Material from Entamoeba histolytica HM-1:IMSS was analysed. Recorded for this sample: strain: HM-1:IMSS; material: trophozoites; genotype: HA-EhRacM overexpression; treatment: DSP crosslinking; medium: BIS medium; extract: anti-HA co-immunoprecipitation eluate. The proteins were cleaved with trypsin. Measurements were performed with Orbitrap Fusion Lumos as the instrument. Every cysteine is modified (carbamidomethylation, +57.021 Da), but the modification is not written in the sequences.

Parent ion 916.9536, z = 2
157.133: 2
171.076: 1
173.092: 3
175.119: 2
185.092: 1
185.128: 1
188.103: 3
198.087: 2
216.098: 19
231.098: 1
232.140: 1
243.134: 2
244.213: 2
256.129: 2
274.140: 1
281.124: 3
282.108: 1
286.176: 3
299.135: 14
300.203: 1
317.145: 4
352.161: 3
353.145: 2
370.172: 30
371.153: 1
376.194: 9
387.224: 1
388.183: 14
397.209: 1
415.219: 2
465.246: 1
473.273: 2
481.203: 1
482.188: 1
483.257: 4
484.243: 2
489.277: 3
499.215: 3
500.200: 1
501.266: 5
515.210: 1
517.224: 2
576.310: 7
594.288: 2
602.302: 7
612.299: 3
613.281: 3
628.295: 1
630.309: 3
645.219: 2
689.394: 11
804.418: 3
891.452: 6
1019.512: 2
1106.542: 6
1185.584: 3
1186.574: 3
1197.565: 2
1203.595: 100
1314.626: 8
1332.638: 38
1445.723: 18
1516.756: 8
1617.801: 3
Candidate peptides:
- NTTAIEPSQSDISIGSGR (99%)
Chemical formula: C74H125N23O31
Monoisotopic mass: 1831.8912 Da
Cleavages seen: 15 of 17
Protein's organism: Entamoeba histolytica
Observed mass: 1831.893 Da
Residues whose order the peaks leave open: N1-T2, G15-S16
Assigned peaks:
ion	m/z
y12	1203.60
y13	1332.64
b4-H2O	370.17
b2	216.10
y14	1445.72
b4	388.18
b3-H2O	299.14
y7	689.39
y4	376.19
y13-H2O	1314.63
y15	1516.76
y6	576.31
y12++	602.30
y11	1106.54
y9	891.45
b5	501.27
b5-H2O	483.26
b3	317.15
b6-H2O	612.30
internal TAI	286.18
y16	1617.80
internal TA	173.09
a2	188.10
y5	489.28
y12-NH3	1186.57
y12-H2O	1185.58
y8	804.42
b6-NH3	613.28
b6	630.31
internal TAIE	415.22
a5	473.27
internal IE	243.13
y10	1019.51
b2-H2O	198.09
y1	175.12
internal TTA-H2O	256.13
internal AI-CO	157.13
b5-NH3	484.24
internal TTA	274.14
b4-NH3	371.15
internal PSQSD	515.21
internal AI	185.13
internal PS	185.09
internal TTAI	387.22
internal PSQSDI	628.30
y2	232.14